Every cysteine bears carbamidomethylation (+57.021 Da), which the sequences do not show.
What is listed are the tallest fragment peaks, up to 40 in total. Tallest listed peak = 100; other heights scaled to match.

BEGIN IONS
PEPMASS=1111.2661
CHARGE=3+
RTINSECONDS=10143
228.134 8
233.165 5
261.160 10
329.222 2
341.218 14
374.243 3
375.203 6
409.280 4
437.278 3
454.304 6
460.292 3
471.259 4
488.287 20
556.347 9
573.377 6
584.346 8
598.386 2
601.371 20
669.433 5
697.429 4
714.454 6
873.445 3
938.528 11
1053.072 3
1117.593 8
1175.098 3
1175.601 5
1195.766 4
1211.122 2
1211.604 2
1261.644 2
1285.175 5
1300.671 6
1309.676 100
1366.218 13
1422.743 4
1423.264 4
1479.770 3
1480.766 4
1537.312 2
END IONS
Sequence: IFINLLPTADENDVMYTADIIRPILLAMR 0.90
Mods: none | Mass error: +1.3 ppm | Intensity explained: 86% | Protein's organism: Nematostella vectensis | Measured neutral mass: 3330.776 Da | Order not fixed by the main ion series: I1-F2, P7-A9, N12-D13, V14-D19, I20-R29
Assigned peaks:
y10: 1195.77
y10++: 598.39
y16++: 938.53
y18++ +ND: 1053.07
y19++ +E: 1117.59
y20++ +D: 1175.10
y23++ +PTA: 1309.68
y24++ +L: 1366.22
y25++ +L: 1422.74
y26++ +N: 1479.77
b2 +IF: 261.16
b3 +I: 374.24
b4 +N: 488.29
b5 +L: 601.37
b6 +L: 714.45
y23-H2O++: 1300.67
b4-NH3: 471.26
b5-NH3: 584.35
b6-NH3: 697.43
a2: 233.17
a4: 460.29
a5: 573.38
int(IN): 228.13
int(INL): 341.22
int(FIN): 375.20
int(INLL): 454.30
y20++ 13C: 1175.60

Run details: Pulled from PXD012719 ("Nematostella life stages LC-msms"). The analysed material came from Nematostella vectensis. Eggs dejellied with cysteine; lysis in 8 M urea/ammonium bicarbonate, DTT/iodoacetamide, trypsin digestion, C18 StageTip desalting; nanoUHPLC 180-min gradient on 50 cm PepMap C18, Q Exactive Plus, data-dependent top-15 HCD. enzyme=trypsin. Frag. method: HCD.